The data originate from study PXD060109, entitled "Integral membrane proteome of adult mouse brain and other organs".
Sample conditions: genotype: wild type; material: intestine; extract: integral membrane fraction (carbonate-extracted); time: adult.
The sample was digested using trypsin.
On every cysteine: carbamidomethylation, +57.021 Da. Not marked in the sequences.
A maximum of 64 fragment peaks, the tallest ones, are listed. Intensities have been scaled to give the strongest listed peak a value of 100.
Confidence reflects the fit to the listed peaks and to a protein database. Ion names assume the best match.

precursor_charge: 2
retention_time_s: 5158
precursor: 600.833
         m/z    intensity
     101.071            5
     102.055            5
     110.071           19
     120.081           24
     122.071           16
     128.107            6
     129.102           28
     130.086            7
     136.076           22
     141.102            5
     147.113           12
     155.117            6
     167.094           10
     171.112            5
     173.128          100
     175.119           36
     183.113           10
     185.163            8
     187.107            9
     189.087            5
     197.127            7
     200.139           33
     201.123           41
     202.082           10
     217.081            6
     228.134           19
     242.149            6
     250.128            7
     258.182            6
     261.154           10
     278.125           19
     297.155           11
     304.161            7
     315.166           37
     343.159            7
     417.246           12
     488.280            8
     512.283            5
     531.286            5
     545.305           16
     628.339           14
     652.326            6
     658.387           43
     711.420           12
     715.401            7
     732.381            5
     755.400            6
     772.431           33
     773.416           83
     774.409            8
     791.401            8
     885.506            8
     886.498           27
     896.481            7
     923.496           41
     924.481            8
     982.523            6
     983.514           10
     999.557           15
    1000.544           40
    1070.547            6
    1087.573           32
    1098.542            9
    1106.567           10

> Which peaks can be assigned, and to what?
* 175.119 = y1
* 304.161 = y2
* 417.246 = y3
* 545.305 = y4
* 658.387 = y5
* 773.416 = y6
* 886.498 = y7
* 1000.544 = y8
* 1087.573 = y9
* 201.123 = b2
* 315.166 = b3
* 755.400 = y6-H2O
* 982.523 = y8-H2O
* 983.514 = y8-NH3
* 1070.547 = y9-NH3
* 183.113 = b2-H2O
* 297.155 = b3-H2O
* 173.128 = a2
* 200.139 = int(NL-CO)
* 202.082 = int(SN)
* 228.134 = int(NL)
* 242.149 = int(LQ)
* 343.159 = int(NLD)
* 101.071 = Q immonium
* 102.055 = E immonium

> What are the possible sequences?
LSNLDLQLER [high, 99%]

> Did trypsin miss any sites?
None.